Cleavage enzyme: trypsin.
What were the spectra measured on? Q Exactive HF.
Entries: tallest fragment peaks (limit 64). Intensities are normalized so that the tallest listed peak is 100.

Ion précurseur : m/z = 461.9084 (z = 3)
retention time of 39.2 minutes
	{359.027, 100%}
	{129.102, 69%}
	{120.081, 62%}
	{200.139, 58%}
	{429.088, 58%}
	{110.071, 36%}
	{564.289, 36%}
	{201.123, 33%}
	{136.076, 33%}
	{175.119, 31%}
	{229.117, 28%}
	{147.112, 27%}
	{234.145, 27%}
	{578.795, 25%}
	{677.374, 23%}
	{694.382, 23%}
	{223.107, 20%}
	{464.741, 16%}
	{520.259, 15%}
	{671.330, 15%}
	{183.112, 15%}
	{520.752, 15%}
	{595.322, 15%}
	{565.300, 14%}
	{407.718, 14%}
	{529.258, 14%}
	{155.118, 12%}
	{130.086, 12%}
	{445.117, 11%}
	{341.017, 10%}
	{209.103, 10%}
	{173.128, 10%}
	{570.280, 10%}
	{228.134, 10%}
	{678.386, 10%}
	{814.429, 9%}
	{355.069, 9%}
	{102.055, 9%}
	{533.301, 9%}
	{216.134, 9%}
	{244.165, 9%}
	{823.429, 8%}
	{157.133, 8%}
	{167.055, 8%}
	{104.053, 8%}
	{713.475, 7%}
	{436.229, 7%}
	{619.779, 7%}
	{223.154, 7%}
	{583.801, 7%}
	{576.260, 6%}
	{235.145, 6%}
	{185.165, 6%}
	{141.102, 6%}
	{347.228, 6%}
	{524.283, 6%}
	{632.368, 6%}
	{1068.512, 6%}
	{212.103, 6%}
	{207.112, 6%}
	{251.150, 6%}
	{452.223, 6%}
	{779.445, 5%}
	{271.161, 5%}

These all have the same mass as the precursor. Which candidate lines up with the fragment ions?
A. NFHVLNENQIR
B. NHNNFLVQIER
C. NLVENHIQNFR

NLVENHIQNFR, option C. Matched b and y ions stand at 1 for A, 1 for B and 11 for C.

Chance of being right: 99%
Peak labels:
* 175.119 = y1
* 436.229 = y3
* 564.289 = y4
* 677.374 = y5
* 814.429 = y6
* 407.718 = y6++
* 464.741 = y7++
* 529.258 = y8++
* 578.795 = y9++
* 228.134 = b2
* 570.280 = b5
* 520.259 = y8-H2O++
* 520.752 = y8-NH3++
* 200.139 = a2
* 102.055 = imm(E)
* 110.071 = imm(H)
* 120.081 = imm(F)